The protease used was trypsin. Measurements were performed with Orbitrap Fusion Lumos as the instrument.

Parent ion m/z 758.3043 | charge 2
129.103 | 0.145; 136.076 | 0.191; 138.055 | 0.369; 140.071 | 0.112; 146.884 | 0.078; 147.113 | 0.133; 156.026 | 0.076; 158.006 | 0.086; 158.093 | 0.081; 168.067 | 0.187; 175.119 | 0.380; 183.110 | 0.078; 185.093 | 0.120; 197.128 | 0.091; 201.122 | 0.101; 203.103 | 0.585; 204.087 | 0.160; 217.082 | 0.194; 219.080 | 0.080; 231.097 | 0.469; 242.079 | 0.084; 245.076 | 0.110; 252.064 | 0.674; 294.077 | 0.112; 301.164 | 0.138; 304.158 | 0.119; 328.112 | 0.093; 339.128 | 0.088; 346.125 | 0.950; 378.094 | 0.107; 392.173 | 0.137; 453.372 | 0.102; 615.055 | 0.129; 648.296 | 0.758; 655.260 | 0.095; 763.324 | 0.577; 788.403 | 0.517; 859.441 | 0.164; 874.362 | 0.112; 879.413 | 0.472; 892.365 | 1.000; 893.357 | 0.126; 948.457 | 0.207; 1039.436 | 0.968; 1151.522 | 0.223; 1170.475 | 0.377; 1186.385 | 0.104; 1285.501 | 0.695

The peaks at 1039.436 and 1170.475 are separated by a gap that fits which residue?
A gap of 131.039 fits methionine (M), residue mass 131.040.

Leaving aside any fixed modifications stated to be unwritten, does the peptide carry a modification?
No modification to report.

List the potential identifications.
1. TEDMFEDSQEER (secure)

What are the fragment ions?
175.119: y1; 304.158: y2; 648.296: y5; 763.324: y6; 892.365: y7; 1039.436: y8; 1170.475: y9; 1285.501: y10; 231.097: b2; 346.125: b3; 158.093: y1-NH3; 874.362: y7-H2O; 328.112: b3-H2O; 203.103: a2; 217.082: ED-CO internal; 245.076: ED internal

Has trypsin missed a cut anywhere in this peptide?
None present.